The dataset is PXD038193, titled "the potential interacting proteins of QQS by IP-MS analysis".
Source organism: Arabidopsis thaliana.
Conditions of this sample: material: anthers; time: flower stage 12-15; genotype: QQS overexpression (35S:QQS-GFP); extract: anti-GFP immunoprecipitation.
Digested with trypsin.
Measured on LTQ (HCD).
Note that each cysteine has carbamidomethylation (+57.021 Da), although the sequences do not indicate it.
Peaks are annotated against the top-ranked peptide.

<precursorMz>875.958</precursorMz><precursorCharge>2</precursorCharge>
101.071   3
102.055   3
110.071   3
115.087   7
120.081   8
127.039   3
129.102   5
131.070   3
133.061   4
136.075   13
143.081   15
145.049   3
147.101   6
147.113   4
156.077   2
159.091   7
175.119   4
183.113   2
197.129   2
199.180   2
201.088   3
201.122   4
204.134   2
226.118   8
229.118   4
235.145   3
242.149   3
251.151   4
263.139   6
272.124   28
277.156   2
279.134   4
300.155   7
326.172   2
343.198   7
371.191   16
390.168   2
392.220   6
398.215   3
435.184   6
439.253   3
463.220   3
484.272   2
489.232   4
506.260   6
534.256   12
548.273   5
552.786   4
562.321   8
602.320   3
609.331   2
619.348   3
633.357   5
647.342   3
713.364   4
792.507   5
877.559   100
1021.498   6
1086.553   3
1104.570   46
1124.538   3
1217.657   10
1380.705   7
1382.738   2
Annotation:
mz,ion
1104.570,y11+
272.124,b3+
371.191,b4+
143.081,b2+
136.075,Y immonium
534.256,b5+
1217.657,y12+
562.321,y6+
1380.705,y13+
300.155,internal AEV
343.198,a4+
115.087,a2+
263.139,internal VY
506.260,a5+
633.357,y7+
129.102,y1-H2O+
552.786,y11++
201.122,internal LS
229.118,internal EV
147.113,y1+
102.055,E immonium
235.145,internal VY-CO
647.342,b6+
201.088,internal AE
463.220,internal AEVY
1086.553,y11-H2O+
619.348,a6+
242.149,internal LAG
204.134,y2+
183.113,internal LS-H2O
277.156,internal YL
609.331,y12++
ID: AAEVYLPTCLAGLSTGK (99%)
Formula: C77H127N19O25S | Explained intensity: 52% | Cleavages seen: 9 of 16 | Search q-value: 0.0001 | From protein: AAA-ATPase At1g43910 (At1g43910, Q9LP11) | Organism: Arabidopsis thaliana | Precursor neutral mass: 1749.901 Da